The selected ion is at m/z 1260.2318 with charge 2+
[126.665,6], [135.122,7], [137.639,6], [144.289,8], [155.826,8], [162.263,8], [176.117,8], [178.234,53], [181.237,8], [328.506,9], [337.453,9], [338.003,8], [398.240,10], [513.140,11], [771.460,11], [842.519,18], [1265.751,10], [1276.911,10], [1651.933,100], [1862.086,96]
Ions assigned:
771.46  y7
842.52  y8
1265.75  y13
1651.93  y17
1862.09  y19
398.24  b4
Candidate: QLVGIFPLPTTSGGPLVAPVSSLLR (confidence 0.90)
Monoisotopic mass: 2518.4523 Da
Explained intensity: 61%
Backbone bonds with an ion: 6 of 24
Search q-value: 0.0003
Protein: La-related protein 1-like (LOC113508673, A0A7E5X2W4)
Residues: 680-704
Taxon: Trichoplusia ni
Residues the ladder does not order: Q1-G4, I5-F6, P7-L8, P9-S12, G13-V17, P19-R25

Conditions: The study covers Spodoptera frugiperda and Trichoplusia ni. Recorded for this sample: strain: High Five; material: cells; extract: tryptic peptides, high pH reversed-phase prefractionated; method: MaxQuant Andromeda peak list, HCD FTMS. Digestion was done with trypsin. Peaks come from MaxQuant's processed lists, in which most multiply charged fragments are given as 1+.